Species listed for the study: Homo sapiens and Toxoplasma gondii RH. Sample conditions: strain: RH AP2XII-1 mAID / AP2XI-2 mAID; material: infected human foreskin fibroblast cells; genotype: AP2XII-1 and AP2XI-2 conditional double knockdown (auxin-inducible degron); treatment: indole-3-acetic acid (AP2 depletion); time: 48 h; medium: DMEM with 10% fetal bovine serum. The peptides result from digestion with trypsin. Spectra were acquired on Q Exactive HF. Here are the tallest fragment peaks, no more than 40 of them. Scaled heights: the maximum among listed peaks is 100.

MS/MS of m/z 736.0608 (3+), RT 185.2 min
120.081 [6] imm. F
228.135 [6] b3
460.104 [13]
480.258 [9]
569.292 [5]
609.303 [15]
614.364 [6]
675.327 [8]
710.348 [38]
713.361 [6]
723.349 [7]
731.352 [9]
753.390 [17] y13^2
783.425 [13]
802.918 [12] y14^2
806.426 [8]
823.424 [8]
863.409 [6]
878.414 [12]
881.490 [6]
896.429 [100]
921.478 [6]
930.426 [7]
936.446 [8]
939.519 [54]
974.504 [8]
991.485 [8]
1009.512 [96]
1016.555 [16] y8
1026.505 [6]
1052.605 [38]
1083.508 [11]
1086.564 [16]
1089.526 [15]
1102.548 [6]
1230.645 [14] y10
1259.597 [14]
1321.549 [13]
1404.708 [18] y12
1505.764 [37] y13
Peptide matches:
1. GVAINFVTSSDVEQLKEIEK [90%]
Modified residues: none
Chemical formula: C97H160N24O34
Theoretical neutral mass: 2205.1529 Da
Backbone bonds with an ion: 6 of 19
Organism: Toxoplasma gondii
Observed mass: 2205.161 Da